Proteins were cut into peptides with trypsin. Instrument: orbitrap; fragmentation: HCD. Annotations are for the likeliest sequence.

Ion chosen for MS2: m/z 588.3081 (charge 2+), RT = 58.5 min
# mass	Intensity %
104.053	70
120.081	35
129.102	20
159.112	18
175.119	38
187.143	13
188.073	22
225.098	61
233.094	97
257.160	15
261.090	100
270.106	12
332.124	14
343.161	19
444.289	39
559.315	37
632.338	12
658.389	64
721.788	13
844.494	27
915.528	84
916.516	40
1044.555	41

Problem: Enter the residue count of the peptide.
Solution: A total of 11 residues.

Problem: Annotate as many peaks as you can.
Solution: 261.09 is b2, 233.09 is a2, 915.53 is y9, 104.05 is M immonium, 658.39 is y6, 1044.56 is y10, 444.29 is y4, 175.12 is y1, 559.32 is y5, 844.49 is y8, 257.16 is y2-NH3, 332.12 is b3

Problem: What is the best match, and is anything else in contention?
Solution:
  MEASVVDAVVR (0.99)

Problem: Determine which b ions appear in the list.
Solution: b2 and b3.